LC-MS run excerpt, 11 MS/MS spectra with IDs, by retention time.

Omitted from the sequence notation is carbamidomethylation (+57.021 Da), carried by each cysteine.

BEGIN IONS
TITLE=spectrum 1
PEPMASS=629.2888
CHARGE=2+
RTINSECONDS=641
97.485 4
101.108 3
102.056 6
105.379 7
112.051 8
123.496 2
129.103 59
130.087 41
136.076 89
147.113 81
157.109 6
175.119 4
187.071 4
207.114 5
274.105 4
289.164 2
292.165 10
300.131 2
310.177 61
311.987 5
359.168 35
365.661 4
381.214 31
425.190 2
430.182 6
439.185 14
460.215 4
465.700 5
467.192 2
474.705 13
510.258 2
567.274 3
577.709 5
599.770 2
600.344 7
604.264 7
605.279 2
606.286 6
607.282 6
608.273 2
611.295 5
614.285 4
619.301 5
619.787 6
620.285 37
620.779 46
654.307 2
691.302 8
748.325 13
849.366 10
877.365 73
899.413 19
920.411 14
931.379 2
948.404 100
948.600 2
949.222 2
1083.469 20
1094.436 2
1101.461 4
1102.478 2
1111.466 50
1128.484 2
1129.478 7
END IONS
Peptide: RSDTGSSGEAYK (confidence 0.99)
PTMs: none | Theoretical neutral mass: 1256.5633 Da | Explained intensity: 89% | Cleavages seen: 9 of 11 | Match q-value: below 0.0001 | Residues the ladder does not order: S2-D3, G5-S6
Explained peaks:
| m/z | ion |
|---|---|
| 948.404 | b10 |
| 136.076 | Imm-Y |
| 147.113 | y1 |
| 877.365 | b9 |
| 310.177 | y2 |
| 129.103 | y1-H2O |
| 1111.466 | b11 |
| 620.779 | precursor-NH3^2 |
| 130.087 | y1-NH3 |
| 620.285 | precursor-H2O^2 |
| 359.168 | b3 |
| 381.214 | y3 |
| 1083.469 | y11-H2O |
| 899.413 | y9 |
| 439.185 | b9^2 |
| 920.411 | a10 |
| 474.705 | b10^2 |
| 748.325 | b8 |
| 292.165 | y2-H2O |
| 849.366 | a9 |
| 691.302 | b7 |
| 604.264 | b6 |
| 102.056 | Imm-E |
| 430.182 | b9-H2O^2 |
| 465.700 | b10-H2O^2 |
| 365.661 | b8-H2O^2 |
| 187.071 | int(GE) |
| 274.105 | int(DTG) |
| 460.215 | b4 |
| 1101.461 | y11 |
| 101.108 | Imm-K |
| 567.274 | y5 |
| 931.379 | b10-NH3 |
| 510.258 | y4 |
| 654.307 | y6 |
| 1094.436 | b11-NH3 |

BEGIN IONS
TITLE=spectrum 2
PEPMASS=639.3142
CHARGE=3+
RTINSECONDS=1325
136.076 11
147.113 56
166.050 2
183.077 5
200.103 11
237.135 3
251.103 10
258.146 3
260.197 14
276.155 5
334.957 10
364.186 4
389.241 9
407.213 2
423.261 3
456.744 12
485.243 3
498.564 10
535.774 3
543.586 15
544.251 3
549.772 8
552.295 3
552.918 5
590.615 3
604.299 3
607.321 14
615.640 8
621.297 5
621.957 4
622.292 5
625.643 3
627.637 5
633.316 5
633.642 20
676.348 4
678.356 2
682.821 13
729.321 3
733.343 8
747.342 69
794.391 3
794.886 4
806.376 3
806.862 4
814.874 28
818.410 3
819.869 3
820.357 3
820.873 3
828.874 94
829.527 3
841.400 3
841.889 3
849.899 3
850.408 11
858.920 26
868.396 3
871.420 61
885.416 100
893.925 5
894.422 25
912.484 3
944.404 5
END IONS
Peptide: AQEEQARREHEEYLK (confidence 0.99)
PTMs: none | Theoretical neutral mass: 1914.9184 Da | Explained intensity: 60% | Cleavages seen: 9 of 14 | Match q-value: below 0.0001 | Residues the ladder does not order: E4-R8, H10-E11
Explained peaks:
| m/z | ion |
|---|---|
| 885.416 | b14^2 |
| 828.874 | b13^2 |
| 747.342 | b12^2 |
| 147.113 | y1 |
| 858.920 | y13^2 |
| 633.642 | precursor-NH3^3 |
| 260.197 | y2 |
| 682.821 | b11^2 |
| 136.076 | Imm-Y |
| 850.408 | y13-NH3^2 |
| 200.103 | b2 |
| 549.772 | b9^2 |
| 615.640 | y14^3 |
| 633.316 | precursor-H2O^3 |
| 183.077 | b2-NH3 |
| 794.886 | y12^2 M+1 |
| 818.410 | y6 |
| 794.391 | y12^2 |
| 423.261 | y3 |
| 820.357 | b13-NH3^2 |
| 485.243 | b8^2 |
| 819.869 | b13-H2O^2 |

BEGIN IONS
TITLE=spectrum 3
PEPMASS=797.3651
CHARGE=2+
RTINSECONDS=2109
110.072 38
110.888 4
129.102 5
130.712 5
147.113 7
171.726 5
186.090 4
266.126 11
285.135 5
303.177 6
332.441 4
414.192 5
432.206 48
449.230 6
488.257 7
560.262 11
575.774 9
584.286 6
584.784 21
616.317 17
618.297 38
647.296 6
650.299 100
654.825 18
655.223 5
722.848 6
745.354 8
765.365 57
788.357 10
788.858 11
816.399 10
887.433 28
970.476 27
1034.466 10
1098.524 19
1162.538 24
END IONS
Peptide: FFHQM(+15.99)AAEQGQAGR (confidence 0.99)
PTMs: oxidation on M5 | Theoretical neutral mass: 1592.7154 Da | Explained intensity: 81% | Cleavages seen: 9 of 13 | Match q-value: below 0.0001 | Residues the ladder does not order: G10-Q11, A12-R14
Explained peaks:
| m/z | ion |
|---|---|
| 650.299 | y12^2 |
| 765.365 | precursor-CH4SO^2 |
| 432.206 | b3 |
| 618.297 | y12-CH4SO^2 |
| 110.072 | Imm-H |
| 887.433 | y9 |
| 970.476 | y10-CH4SO |
| 1162.538 | y11 |
| 1098.524 | y11-CH4SO |
| 616.317 | y6 |
| 266.126 | int(HQ) |
| 788.858 | precursor-NH3^2 |
| 560.262 | b4 |
| 788.357 | precursor-H2O^2 |
| 1034.466 | y10 |
| 816.399 | y8 |
| 745.354 | y7 |
| 488.257 | y5 |
| 303.177 | y3 |
| 414.192 | b3-H2O |
| 285.135 | int(FH) |

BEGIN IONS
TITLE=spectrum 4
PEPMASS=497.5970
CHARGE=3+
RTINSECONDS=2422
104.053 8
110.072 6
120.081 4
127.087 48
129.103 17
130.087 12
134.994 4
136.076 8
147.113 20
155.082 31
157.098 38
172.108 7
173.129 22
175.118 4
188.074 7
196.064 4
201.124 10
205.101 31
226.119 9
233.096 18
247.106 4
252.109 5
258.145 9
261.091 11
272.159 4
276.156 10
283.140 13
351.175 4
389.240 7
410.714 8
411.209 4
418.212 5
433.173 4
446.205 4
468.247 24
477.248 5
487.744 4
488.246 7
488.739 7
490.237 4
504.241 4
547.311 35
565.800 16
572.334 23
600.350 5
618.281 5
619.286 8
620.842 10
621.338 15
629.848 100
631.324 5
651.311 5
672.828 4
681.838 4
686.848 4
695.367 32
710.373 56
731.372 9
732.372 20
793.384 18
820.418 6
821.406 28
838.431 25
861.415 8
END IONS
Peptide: TMDASERGRLLNK (confidence 0.90)
PTMs: none | Theoretical neutral mass: 1489.7671 Da | Explained intensity: 32% | Cleavages seen: 4 of 12 | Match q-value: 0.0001 | Residues the ladder does not order: A4-N12
Explained peaks:
| m/z | ion |
|---|---|
| 629.848 | y11^2 |
| 695.367 | y12^2 |
| 205.101 | a2 |
| 572.334 | y10^2 |
| 147.113 | y1 |
| 233.096 | b2 |
| 129.103 | y1-H2O |
| 621.338 | y11-NH3^2 |
| 130.087 | y1-NH3 |
| 620.842 | y11-H2O^2 |
| 104.053 | Imm-M |
| 686.848 | y12-NH3^2 |
Apparently also in the isolation window: GPQYGTLEK, 2+, precursor 496.76. Ions: b2 155.082, y2 276.156, b3 283.140, y3 389.240, b4 446.205, y5 547.311, y6 710.373, y7 838.431

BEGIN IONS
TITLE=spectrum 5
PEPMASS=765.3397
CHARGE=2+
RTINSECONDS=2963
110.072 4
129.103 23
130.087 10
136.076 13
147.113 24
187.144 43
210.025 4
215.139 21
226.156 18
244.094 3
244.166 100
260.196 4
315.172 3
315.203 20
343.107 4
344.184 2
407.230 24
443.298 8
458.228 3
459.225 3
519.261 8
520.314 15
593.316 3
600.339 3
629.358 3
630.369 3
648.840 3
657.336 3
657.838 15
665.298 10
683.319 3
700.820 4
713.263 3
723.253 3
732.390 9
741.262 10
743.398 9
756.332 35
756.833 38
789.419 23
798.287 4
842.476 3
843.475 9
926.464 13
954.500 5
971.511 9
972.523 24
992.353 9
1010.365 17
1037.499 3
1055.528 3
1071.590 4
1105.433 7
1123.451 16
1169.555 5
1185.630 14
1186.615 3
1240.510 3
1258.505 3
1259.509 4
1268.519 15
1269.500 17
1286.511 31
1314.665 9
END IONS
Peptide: EACDQHGPDIYPK (confidence 0.99)
PTMs: only the fixed ones | Theoretical neutral mass: 1528.6616 Da | Explained intensity: 67% | Cleavages seen: 10 of 12 | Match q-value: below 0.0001 | Residues the ladder does not order: D4-Q5, P8-D9
Explained peaks:
| m/z | ion |
|---|---|
| 244.166 | y2 |
| 756.833 | precursor-NH3^2 |
| 756.332 | precursor-H2O^2 |
| 1286.511 | b11 |
| 407.230 | y3 |
| 147.113 | y1 |
| 129.103 | y1-H2O |
| 789.419 | y7 |
| 226.156 | y2-H2O |
| 1010.365 | b9 |
| 1269.500 | b11-NH3 |
| 1123.451 | b10 |
| 520.314 | y4 |
| 1268.519 | b11-H2O |
| 926.464 | y8 |
| 136.076 | Imm-Y |
| 130.087 | y1-NH3 |
| 665.298 | y11^2 |
| 741.262 | b6 |
| 732.390 | y6 |
| 992.353 | b9-H2O |
| 519.261 | y9-NH3^2 |
| 1105.433 | b10-H2O |
| 1169.555 | y10 |
| 798.287 | b7 |
| 700.820 | y12^2 |
| 110.072 | Imm-H |
| 343.107 | b3-H2O |
| 244.094 | int(DQ) |
| 723.253 | b6-H2O |
| 1037.499 | y9-NH3 |
Apparently also in the isolation window: TLENVEVNGEKPAK, 2+, precursor 764.41. Ions: b2 215.139, y3 315.203, b3 344.184, y4 443.298, b4 458.228, y8 842.476

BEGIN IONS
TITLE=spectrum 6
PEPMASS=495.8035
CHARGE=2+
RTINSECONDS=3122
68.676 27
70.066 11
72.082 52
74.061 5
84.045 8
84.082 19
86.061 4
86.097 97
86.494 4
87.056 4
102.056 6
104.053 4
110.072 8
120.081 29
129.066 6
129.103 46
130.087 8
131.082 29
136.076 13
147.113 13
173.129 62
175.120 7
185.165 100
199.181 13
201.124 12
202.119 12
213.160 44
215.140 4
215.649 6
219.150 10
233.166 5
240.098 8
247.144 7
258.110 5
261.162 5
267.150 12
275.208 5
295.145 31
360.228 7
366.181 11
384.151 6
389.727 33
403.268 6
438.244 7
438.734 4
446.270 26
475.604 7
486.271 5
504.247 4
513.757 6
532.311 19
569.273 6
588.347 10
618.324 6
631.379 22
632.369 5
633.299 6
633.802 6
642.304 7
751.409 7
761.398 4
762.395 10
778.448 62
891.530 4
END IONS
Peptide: VLFVEQKK (confidence 0.99)
PTMs: none | Theoretical neutral mass: 989.5910 Da | Explained intensity: 63% | Cleavages seen: 7 of 7 | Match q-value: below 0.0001 | Residues the ladder does not order: none
Explained peaks:
| m/z | ion |
|---|---|
| 185.165 | a2 |
| 86.097 | Imm-L/I |
| 778.448 | y6 |
| 72.082 | Imm-V |
| 129.103 | y1-H2O |
| 213.160 | b2 |
| 389.727 | y6^2 |
| 120.081 | Imm-F |
| 446.270 | y7^2 |
| 631.379 | y5 |
| 532.311 | y4 |
| 84.082 | Imm-K-NH3 |
| 147.113 | y1 |
| 219.150 | int(FV-CO) |
| 240.098 | int(EQ-H2O) |
| 84.045 | Imm-E-H2O |
| 130.087 | y1-NH3 |
| 360.228 | b3 |
| 247.144 | int(FV) |
| 403.268 | y3 |
| 102.056 | Imm-E |
| 275.208 | y2 |
| 233.166 | int(LF-CO) |
| 261.162 | int(LF) |
| 258.110 | int(EQ) |
| 891.530 | y7 |
| 504.247 | int(FVEQ) |

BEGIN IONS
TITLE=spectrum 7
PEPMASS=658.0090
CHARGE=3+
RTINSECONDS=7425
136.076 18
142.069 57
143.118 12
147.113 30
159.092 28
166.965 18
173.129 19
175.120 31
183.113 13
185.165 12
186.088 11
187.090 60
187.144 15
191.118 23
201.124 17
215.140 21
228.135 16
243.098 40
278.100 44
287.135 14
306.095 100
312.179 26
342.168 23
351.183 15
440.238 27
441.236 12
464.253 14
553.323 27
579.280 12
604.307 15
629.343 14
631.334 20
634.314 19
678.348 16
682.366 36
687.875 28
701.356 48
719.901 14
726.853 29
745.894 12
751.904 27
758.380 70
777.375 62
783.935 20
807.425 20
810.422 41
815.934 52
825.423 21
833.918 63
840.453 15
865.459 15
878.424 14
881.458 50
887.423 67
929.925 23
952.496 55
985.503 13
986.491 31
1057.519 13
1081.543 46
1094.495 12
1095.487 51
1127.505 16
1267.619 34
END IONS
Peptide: (+42.01)-AEVQQLRVQEAVDAM(+15.99)VK (confidence 0.99)
PTMs: acetylation on the N-terminus and oxidation on M15 | Theoretical neutral mass: 1971.0095 Da | Explained intensity: 19% | Cleavages seen: 10 of 16 | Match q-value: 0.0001 | Residues the ladder does not order: A1-E2, R7-Q9, E10-A11, A14-V16
Explained peaks:
| m/z | ion |
|---|---|
| 815.934 | y14^2 |
| 243.098 | b2 |
| 147.113 | y1 |
| 687.875 | y12^2 |
| 751.904 | y13^2 |
| 342.168 | b3 |
| 631.334 | y11^2 |
| 783.935 | y14-CH4SO^2 |
| 807.425 | y14-NH3^2 |
| 678.348 | y6 |
| 865.459 | y15^2 |
| 719.901 | y13-CH4SO^2 |
| 464.253 | y4 |
| 878.424 | y8 |
| 579.280 | y5 |
| 745.894 | b13-H2O^2 |

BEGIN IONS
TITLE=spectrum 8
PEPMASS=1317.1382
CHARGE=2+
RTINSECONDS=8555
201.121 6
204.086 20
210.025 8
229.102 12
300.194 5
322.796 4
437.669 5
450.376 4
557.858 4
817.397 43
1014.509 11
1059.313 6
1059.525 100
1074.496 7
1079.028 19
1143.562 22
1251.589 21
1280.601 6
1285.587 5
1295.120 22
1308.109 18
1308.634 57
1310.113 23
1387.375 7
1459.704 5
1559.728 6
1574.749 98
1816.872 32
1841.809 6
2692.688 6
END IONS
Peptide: AFEEEQALRGNLTDLEPNGVRSGM (confidence 0.90)
PTMs: none | Theoretical neutral mass: 2632.2551 Da | Explained intensity: 70% | Cleavages seen: 7 of 23 | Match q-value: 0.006 | Residues the ladder does not order: A1-E3, Q6-R9, G10-T13, L15-E16, P17-M24
Explained peaks:
| m/z | ion |
|---|---|
| 1059.525 | y10 |
| 1574.749 | b14 |
| 1308.634 | precursor-NH3^2 |
| 817.397 | y8 |
| 1816.872 | b16 |
| 1143.562 | y21^2 |
| 1079.028 | y20^2 |
| 1308.109 | precursor-H2O^2 |
| 1014.509 | y19^2 |
| 1559.728 | y15 |
| 1459.704 | b13 |

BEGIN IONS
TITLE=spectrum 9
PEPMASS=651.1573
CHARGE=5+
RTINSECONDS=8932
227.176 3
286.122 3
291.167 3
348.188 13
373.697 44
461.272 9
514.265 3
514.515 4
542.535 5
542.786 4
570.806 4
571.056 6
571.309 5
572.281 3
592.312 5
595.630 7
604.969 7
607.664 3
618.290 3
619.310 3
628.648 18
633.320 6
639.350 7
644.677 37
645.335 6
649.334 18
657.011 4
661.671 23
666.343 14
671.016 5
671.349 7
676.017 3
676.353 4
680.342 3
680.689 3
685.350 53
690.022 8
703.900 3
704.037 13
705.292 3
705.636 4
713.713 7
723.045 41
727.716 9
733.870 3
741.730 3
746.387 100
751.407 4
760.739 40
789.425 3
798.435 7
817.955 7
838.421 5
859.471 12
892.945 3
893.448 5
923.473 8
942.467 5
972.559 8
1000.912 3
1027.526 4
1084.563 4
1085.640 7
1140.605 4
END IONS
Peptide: VAVNGVHLHYQRVGEGEHAILLLPGMLGSGK (confidence 0.90)
PTMs: none | Theoretical neutral mass: 3250.7397 Da | Explained intensity: 60% | Cleavages seen: 12 of 30 | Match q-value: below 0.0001 | Residues the ladder does not order: V1-E17, S29-K31
Explained peaks:
| m/z | ion |
|---|---|
| 746.387 | y8 |
| 685.350 | b19^3 |
| 373.697 | y8^2 |
| 723.045 | b20^3 |
| 760.739 | b21^3 |
| 661.671 | b18^3 |
| 649.334 | y7 |
| 348.188 | y4 |
| 859.471 | y9 |
| 461.272 | y5 |
| 923.473 | b17^2 |
| 972.559 | y10 |
| 1085.640 | y11 |
| 798.435 | b22^3 |
| 592.312 | y6 |
| 1027.526 | b19^2 |
| 1140.605 | b21^2 |
| 227.176 | int(IL) |
| 286.122 | int(PGM) |
| 291.167 | y3 |

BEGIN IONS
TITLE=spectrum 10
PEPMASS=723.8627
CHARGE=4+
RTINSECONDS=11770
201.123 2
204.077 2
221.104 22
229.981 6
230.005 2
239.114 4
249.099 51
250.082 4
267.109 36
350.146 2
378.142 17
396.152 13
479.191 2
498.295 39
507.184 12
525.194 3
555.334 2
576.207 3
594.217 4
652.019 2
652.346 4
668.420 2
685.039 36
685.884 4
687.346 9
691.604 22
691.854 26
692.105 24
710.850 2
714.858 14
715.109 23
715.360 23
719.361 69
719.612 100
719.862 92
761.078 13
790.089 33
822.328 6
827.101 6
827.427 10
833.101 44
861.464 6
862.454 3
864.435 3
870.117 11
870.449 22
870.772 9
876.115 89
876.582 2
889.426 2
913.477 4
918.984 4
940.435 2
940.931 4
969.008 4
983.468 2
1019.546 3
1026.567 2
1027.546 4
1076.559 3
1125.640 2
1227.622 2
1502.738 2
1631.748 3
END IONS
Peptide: EHEESLDVTNPRDFIDYFLIQRR (confidence 0.90)
PTMs: none | Theoretical neutral mass: 2891.4202 Da | Explained intensity: 78% | Cleavages seen: 9 of 22 | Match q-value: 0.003 | Residues the ladder does not order: L6-D7, T9-D13, F14-D16, Y17-R23
Explained peaks:
| m/z | ion |
|---|---|
| 719.612 | precursor-NH3^4 |
| 719.862 | precursor-NH3^4 M+1 |
| 876.115 | y21^3 |
| 719.361 | precursor-H2O^4 |
| 249.099 | b2-H2O |
| 833.101 | y20^3 |
| 498.295 | y7^2 |
| 685.039 | y16^3 |
| 267.109 | b2 |
| 790.089 | y19^3 |
| 691.854 | y22^4 M+1 |
| 692.105 | y22^4 M+2 |
| 691.604 | y22^4 |
| 378.142 | b3-H2O |
| 761.078 | y18^3 |
| 396.152 | b3 |
| 507.184 | b4-H2O |
| 861.464 | y13-NH3^2 |
| 822.328 | b7-H2O |
| 594.217 | b5-H2O |
| 239.114 | a2 |
| 969.008 | y15-NH3^2 |
| 940.931 | b16-H2O^2 M+1 |
| 685.884 | y10^2 |
| 525.194 | b4 |
| 555.334 | y4-NH3 |
| 940.435 | b16-H2O^2 |
| 201.123 | int(SL) |
| 652.019 | y15^3 |
| 668.420 | y5-NH3 |

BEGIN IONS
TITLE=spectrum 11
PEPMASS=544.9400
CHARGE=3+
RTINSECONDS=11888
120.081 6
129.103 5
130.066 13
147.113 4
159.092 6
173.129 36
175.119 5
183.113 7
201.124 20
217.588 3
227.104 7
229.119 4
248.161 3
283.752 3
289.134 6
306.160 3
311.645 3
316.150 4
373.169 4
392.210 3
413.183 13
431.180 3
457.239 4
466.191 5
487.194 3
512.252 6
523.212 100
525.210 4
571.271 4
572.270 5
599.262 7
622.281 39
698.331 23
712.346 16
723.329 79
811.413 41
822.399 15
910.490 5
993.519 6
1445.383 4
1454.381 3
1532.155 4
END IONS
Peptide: VPEWWLVTVGCMR (confidence 0.99)
PTMs: only the fixed ones | Theoretical neutral mass: 1631.7952 Da | Explained intensity: 85% | Cleavages seen: 9 of 12 | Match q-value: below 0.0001 | Residues the ladder does not order: V1-W4
Explained peaks:
| m/z | ion |
|---|---|
| 523.212 | y4 |
| 723.329 | y6 |
| 811.413 | b6 |
| 622.281 | y5 |
| 173.129 | int(VT-CO) |
| 698.331 | b5 |
| 201.124 | int(VT) |
| 712.346 | int(PEWWL) |
| 822.399 | y7 |
| 413.183 | int(PEW) |
| 599.262 | int(PEWW) |
| 183.113 | int(VT-H2O) |
| 227.104 | int(PE) |
| 159.092 | Imm-W |
| 512.252 | b4 |
| 289.134 | y2-NH3 |
| 993.519 | b8-H2O |
| 175.119 | y1 |
| 910.490 | b7 |
| 466.191 | y3 |
| 373.169 | int(WW) |
| 311.645 | y5^2 |
| 306.160 | y2 |

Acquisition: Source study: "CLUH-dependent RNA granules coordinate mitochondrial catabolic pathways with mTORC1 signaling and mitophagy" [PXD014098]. The biological source of the sample is Mus musculus. The study asks how the mRNA-binding protein CLUH organises mitochondrial metabolism in liver cells in response to nutrients. Label-free proteomics compared primary hepatocytes from liver-specific Cluh knockout mice and wild-type littermates, under basal glucose-rich medium and after 2 h of HBSS starvation. Sample details: material: primary hepatocytes; genotype: liver-specific Cluh knockout. The protein sample was treated with trypsin for digestion. Fragmentation: HCD; instrument: Q Exactive.